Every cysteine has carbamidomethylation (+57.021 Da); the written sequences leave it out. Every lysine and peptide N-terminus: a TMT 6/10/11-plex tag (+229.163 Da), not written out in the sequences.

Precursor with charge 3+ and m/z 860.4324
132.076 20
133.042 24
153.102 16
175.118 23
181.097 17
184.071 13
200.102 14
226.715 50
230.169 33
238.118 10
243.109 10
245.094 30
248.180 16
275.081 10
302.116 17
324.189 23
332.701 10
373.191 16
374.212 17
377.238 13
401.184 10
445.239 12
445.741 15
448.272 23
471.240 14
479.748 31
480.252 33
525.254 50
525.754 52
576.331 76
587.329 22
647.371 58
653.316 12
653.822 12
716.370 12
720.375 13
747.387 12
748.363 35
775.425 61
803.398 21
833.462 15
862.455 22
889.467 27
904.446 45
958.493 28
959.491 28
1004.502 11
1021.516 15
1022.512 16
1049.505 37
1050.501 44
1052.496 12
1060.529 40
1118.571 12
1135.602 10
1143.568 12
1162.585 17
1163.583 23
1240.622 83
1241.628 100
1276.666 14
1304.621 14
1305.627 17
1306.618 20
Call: FAQAQNCLLPM[Oxidation]GVTSENVAQR
Match confidence: high, 99%
PTMs: oxidation on M11; Explained intensity: 57%; Source protein: 3-ketoacyl-CoA thiolase 2, peroxisomal (PED1, Q56WD9); Protein positions: 186-206; Species: Arabidopsis thaliana; Precursor neutral mass: 2578.275 Da
Peak identities:
1241.628: y12-64 isotope
1240.622: y12-64
576.331: b3
775.425: b5
647.371: b4
904.446: y8
1050.501: b7 isotope
1060.529: y10
1049.505: b7
230.169: whole tag
889.467: b6
133.042: immonium C(cam)
175.118: y1
1163.583: b8 isotope
448.272: b2
587.329: y5
803.398: y7
1306.618: y12 2nd isotope
1162.585: b8
1305.627: y12 isotope
374.212: y3
302.116: PM[Oxidation]G internal
1022.512: a7 isotope
1021.516: a7
1304.621: y12
377.238: b1
1143.568: y11-64
716.370: y6
401.184: PM[Oxidation]GV internal

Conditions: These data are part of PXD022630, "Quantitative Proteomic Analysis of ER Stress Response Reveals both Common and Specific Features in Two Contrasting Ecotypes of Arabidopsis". The sample derives from Arabidopsis thaliana. Experimental condition: material: whole seedlings. Protease used: trypsin. Spectra were recorded on Q Exactive using HCD fragmentation.